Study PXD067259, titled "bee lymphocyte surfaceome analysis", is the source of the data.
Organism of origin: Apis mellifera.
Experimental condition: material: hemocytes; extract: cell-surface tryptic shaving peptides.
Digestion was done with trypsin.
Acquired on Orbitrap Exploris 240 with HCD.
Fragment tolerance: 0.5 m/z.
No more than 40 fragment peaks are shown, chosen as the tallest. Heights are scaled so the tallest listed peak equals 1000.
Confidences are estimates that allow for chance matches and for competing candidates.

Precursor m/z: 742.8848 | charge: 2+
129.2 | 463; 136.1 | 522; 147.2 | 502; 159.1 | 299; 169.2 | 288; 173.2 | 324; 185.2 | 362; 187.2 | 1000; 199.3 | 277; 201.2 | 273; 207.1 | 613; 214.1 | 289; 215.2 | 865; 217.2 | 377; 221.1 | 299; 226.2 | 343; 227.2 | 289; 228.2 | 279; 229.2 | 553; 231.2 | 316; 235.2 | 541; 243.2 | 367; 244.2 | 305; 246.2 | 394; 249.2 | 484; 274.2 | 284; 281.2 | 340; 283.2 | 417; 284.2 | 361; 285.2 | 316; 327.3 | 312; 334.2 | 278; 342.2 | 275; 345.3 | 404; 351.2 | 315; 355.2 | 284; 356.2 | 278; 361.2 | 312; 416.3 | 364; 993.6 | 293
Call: FSGSLEDGYLAVVK
Match confidence: 0.90
Not ruled out: none in contention
Modifications: none
Elemental formula: C68H105N15O22
Theoretical neutral mass: 1483.7559 Da
Error: -0.5 ppm
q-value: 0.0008
From protein: Annexin (LOC409533, A0A7M7TFN0)
Observed mass: 1483.755 Da
Order not shown by the fragments: F1-S2, G3-L5, E6-L10
Explained peaks: 147.2 is y1, 246.2 is y2, 345.3 is y3, 416.3 is y4, 993.6 is y9, 235.2 is b2, 129.2 is y1-H2O, 327.3 is y3-H2O, 217.2 is b2-H2O, 274.2 is b3-H2O, 361.2 is b4-H2O, 207.1 is a2, 351.2 is a4, 136.1 is immonium Y